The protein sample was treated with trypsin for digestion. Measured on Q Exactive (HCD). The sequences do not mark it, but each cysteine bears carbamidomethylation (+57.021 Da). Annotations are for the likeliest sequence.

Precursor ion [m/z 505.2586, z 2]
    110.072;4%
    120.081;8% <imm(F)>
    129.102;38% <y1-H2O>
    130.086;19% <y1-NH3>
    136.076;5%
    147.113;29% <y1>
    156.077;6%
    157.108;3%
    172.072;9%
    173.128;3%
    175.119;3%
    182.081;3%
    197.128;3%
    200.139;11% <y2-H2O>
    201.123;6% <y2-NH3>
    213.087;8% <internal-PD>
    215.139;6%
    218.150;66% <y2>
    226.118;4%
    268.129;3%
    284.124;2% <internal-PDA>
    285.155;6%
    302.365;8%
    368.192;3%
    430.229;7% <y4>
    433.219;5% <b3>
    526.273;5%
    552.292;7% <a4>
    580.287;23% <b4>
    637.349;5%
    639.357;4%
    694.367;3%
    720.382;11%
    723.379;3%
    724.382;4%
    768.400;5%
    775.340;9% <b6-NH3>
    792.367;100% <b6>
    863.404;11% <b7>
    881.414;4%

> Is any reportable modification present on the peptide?
No reportable modification.

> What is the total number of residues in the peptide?
Length: 8 residues.

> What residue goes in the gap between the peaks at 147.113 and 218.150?
A gap of 71.037 fits alanine (A), residue mass 71.037.

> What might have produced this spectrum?
1. REFFPDAK [near certain]

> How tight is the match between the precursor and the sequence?
Theory gives m/z 505.2587; the error is then -0.2 ppm.

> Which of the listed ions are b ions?
b3, b4, b6 and b7.